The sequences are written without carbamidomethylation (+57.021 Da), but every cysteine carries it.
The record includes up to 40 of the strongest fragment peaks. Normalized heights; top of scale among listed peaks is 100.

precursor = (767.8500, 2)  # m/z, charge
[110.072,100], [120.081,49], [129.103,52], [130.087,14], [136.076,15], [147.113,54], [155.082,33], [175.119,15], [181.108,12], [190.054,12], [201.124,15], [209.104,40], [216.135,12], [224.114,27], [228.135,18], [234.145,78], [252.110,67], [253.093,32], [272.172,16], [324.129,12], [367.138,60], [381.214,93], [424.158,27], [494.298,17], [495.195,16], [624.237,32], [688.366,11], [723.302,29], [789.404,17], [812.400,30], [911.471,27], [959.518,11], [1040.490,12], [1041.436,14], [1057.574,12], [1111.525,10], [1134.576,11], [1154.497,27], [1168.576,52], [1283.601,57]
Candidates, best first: {"(+43.01)-AHDGAEVCSAIFSK": 0.99}
Theoretical neutral mass: 1533.6882 Da | Mass error: -1.8 ppm | Bonds covered: 10 of 13 | Source protein: Cleavage stimulation factor subunit 1 (CSTF1, Q05048) | Position in protein: 303-316 | Stretches of unproven order: A1-H2, C8-A10
Identified fragments:
m/z 110.072: Imm-H
m/z 120.081: Imm-F
m/z 129.103: y1-18
m/z 130.087: y1-17
m/z 147.113: y1
m/z 216.135: y2-18
m/z 224.114: a2
m/z 234.145: y2
m/z 252.110: b2
m/z 253.093: int HD
m/z 367.138: b3
m/z 381.214: y3
m/z 424.158: b4
m/z 494.298: y4
m/z 495.195: b5
m/z 624.237: b6
m/z 723.302: b7
m/z 812.400: y7
m/z 911.471: y8
m/z 1154.497: b11
m/z 1168.576: y11
m/z 1283.601: y12

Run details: Material from Homo sapiens was analysed. The sample: strain: HEK293T; material: cells; method: Q Exactive, data-dependent MS/MS. The digesting enzyme was trypsin. Fragmentation | HCD.